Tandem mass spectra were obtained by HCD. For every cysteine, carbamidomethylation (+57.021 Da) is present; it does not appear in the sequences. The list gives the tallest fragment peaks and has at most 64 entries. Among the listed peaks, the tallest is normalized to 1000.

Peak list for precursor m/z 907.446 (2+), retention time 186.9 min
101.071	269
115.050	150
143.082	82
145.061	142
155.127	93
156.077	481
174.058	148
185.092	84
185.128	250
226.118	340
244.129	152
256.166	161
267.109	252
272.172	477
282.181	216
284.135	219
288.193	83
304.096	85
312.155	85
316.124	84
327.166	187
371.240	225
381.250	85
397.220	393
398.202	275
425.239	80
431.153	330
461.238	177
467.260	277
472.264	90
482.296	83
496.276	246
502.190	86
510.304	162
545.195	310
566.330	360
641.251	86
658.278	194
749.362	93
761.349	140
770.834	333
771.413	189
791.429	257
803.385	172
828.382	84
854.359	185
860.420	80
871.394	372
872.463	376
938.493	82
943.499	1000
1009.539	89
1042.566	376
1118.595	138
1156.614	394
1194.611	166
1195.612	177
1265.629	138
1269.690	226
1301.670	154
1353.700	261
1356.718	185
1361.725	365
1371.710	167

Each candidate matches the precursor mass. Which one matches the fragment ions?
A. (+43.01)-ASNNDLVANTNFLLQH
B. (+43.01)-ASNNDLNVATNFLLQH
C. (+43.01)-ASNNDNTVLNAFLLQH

The peptide is (+43.01)-ASNNDLNVATNFLLQH (B).

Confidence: 95%
What each peak is: 156.08 y1 | 284.14 y2 | 397.22 y3 | 510.30 y4 | 771.41 y6 | 872.46 y7 | 943.50 y8 | 1042.57 y9 | 1156.61 y10 | 1269.69 y11 | 115.05 b1 | 316.12 b3 | 545.20 b5 | 658.28 b6 | 871.39 b8 | 267.11 y2-NH3 | 641.25 b6-NH3 | 854.36 b8-NH3 | 431.15 internal-SNND | 101.07 imm(Q)